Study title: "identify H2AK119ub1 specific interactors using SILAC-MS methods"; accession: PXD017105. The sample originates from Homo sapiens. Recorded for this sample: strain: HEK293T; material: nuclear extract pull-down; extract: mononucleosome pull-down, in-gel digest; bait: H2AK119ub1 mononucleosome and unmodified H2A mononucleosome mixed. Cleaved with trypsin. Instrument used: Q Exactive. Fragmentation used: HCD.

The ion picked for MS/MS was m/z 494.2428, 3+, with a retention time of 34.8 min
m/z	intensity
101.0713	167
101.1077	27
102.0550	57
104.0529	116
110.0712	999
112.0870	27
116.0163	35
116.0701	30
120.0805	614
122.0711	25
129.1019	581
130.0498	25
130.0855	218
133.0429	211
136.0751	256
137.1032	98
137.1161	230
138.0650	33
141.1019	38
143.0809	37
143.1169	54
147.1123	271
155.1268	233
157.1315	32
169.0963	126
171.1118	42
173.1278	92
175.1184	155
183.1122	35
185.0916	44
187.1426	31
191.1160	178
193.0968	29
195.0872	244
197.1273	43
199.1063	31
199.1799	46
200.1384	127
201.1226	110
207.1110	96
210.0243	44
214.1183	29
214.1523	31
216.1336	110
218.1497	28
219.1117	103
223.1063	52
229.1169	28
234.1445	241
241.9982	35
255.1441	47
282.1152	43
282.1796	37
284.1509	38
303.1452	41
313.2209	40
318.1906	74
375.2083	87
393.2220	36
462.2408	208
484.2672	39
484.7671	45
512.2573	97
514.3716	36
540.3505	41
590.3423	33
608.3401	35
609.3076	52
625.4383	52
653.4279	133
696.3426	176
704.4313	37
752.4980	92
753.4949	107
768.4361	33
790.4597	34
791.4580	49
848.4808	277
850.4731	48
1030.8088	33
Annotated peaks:
155.1268: y1 +K(+8)
318.1906: y2 +Y
375.2083: y3 +G
462.2408: y4 +S
609.3076: y5 +F
696.3426: y6 +S
284.1509: b2 +M(ox)K(+8)
512.2573: b4 +VE
137.1161: y1-18
484.2672: a4
102.0550: immonium E
104.0529: immonium M
120.0805: immonium F
133.0429: immonium C(cam)
136.0751: immonium Y
Best hit: M(ox)K(+8)VELC(cam)SFSGYK(+8)
Estimated confidence: 95%
Modified residues: oxidation on M1, a heavy SILAC label on K2, carbamidomethylation on C6 and a heavy SILAC label on K12 | Formula: C52[13C]12H101N11[15N]4O20S2 | Theoretical neutral mass: 1479.7073 Da | Precursor error: -0.5 ppm | Share of listed intensity explained: 29% | Bond coverage: 8 of 11 | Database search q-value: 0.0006 | Protein's organism: Homo sapiens | Measured neutral mass: 1479.707 Da